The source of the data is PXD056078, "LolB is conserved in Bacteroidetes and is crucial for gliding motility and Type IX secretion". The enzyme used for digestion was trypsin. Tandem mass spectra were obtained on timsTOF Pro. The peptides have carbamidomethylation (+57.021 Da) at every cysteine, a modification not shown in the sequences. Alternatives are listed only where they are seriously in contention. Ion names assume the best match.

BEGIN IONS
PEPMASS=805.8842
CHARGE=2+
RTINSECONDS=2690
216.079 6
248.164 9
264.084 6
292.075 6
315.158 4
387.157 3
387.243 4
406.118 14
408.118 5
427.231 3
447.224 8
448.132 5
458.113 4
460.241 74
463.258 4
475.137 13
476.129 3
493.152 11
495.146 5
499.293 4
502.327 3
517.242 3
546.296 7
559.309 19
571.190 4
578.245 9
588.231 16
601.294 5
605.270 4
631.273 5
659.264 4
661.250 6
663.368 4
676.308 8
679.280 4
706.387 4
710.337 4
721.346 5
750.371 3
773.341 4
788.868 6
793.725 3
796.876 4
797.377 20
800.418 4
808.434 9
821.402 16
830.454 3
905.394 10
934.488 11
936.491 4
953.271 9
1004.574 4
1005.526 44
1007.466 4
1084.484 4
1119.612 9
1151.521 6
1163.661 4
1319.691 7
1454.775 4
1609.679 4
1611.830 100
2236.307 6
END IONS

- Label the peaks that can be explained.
  y2 at 248.164 | a2 at 264.084 | b2 at 292.075 | b3 at 406.118 | int. ALDF at 447.224 | y4 at 460.241 | b4-H2O at 475.137 | b4-NH3 at 476.129 | b4 at 493.152 | y5 at 559.309 | b5-H2O at 588.231 | b6-H2O at 659.264 | y6 at 706.387 | b7-NH3 at 773.341 | precursor-H2O^2+ at 796.876 | precursor-NH3^2+ at 797.377 | y7 at 821.402 | b8 at 905.394 | y8 at 934.488 | y9 at 1005.526 | b10 at 1151.521 | y12 at 1319.691

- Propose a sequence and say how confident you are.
  CMNSIALDFVPDTK
Match confidence: near certain
Alternative assignments: none found

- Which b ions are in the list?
  b2, b3, b4, b8 and b10.

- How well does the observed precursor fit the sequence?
  The expected m/z is 805.8813, making the error +3.6 ppm.